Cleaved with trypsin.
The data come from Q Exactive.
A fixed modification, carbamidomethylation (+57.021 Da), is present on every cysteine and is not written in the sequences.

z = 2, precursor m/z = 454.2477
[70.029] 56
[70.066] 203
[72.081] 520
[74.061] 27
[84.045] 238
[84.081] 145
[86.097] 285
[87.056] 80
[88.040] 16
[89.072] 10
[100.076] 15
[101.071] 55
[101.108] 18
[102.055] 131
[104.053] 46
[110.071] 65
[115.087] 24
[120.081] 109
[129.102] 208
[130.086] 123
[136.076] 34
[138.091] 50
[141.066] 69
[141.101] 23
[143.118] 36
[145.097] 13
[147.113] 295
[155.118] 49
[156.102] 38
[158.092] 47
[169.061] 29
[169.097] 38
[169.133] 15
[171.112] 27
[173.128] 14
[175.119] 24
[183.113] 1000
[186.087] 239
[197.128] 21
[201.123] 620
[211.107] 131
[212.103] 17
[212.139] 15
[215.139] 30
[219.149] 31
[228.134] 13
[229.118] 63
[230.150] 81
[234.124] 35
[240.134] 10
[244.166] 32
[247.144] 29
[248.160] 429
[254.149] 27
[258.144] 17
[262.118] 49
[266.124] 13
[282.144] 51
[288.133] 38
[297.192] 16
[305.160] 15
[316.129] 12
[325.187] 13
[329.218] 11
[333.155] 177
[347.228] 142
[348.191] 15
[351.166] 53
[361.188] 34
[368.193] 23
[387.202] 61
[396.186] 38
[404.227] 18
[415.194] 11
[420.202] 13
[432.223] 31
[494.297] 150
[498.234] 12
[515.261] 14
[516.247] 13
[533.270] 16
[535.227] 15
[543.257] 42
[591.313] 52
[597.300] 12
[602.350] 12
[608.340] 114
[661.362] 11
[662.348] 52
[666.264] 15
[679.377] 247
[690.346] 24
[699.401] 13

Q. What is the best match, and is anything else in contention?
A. EVANFVTK
Probability: 99%
Alternative assignments: -

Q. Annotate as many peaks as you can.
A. 147.113 [y1], 248.160 [y2], 347.228 [y3], 494.297 [y4], 608.340 [y5], 679.377 [y6], 229.118 [b2], 129.102 [y1-H2O], 130.086 [y1-NH3], 230.150 [y2-H2O], 329.218 [y3-H2O], 591.313 [y5-NH3], 661.362 [y6-H2O], 662.348 [y6-NH3], 211.107 [b2-H2O], 282.144 [b3-H2O], 396.186 [b4-H2O], 543.257 [b5-H2O], 102.055 [a1], 201.123 [a2], 143.118 [internal-VA-CO], 158.092 [internal-AN-CO], 171.112 [internal-VA], 186.087 [internal-AN], 219.149 [internal-FV-CO], 234.124 [internal-NF-CO], 247.144 [internal-FV], 262.118 [internal-NF], 333.155 [internal-ANF], 348.191 [internal-FVT], 361.188 [internal-NFV], 432.223 [internal-VANF], 72.081 [Imm-V], 74.061 [Imm-T], 84.045 [Imm-E-H2O], 84.081 [Imm-K-NH3], 87.056 [Imm-N], 101.108 [Imm-K], 120.081 [Imm-F]

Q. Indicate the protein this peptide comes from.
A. Sugar phosphatase YidA (yidA, P0A8Y5), residues 246 to 253.